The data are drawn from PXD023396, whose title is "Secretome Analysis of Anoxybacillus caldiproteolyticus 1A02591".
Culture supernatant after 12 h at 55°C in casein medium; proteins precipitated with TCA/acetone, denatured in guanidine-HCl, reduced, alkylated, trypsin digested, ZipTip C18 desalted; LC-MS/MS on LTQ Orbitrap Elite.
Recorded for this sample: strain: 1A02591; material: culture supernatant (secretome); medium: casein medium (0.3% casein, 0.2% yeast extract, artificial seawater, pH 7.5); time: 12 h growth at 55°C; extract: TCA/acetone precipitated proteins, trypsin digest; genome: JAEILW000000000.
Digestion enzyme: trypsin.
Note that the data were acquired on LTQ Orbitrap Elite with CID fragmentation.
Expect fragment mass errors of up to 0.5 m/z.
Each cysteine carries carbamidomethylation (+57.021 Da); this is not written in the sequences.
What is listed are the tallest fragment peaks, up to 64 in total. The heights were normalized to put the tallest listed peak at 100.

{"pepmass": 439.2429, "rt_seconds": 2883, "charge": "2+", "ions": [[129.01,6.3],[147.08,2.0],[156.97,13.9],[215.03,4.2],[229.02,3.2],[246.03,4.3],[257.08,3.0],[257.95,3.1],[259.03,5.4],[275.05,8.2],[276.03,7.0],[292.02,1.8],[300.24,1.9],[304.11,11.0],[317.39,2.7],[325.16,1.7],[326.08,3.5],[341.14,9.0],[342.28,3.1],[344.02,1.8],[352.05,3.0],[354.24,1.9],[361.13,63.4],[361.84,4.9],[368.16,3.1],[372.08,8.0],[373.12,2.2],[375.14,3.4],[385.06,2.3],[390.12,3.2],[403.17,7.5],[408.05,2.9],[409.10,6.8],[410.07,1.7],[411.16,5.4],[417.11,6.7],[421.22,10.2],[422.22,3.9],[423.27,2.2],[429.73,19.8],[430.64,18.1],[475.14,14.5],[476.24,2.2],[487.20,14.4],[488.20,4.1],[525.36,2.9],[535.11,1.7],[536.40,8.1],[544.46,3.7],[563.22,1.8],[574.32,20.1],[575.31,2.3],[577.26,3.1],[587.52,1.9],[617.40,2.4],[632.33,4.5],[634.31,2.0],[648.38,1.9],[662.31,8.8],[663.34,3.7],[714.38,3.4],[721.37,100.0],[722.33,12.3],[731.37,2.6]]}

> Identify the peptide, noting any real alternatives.
GVFVNDVK, probability 0.99

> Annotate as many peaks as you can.
147.08 y1, 156.97 b2, 246.03 y2, 304.11 b3, 361.13 y3, 375.14 a4, 403.17 b4, 475.14 y4, 476.24 y4 isotope, 574.32 y5, 575.31 y5 isotope, 632.33 b6, 714.38 b7-NH3, 721.37 y6, 722.33 y6 isotope, 731.37 b7

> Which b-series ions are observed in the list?
b2, b3, b4, b6 and b7.

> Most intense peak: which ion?
At m/z 721.37: y6, corresponding to the last 6 residues (FVNDVK), charge 1+.

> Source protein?
Dihydrolipoyl dehydrogenase (HNR31_000138, A0A7W0BYF8), residues 70 to 77.

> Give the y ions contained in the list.
y1, y2, y3, y4, y5 and y6.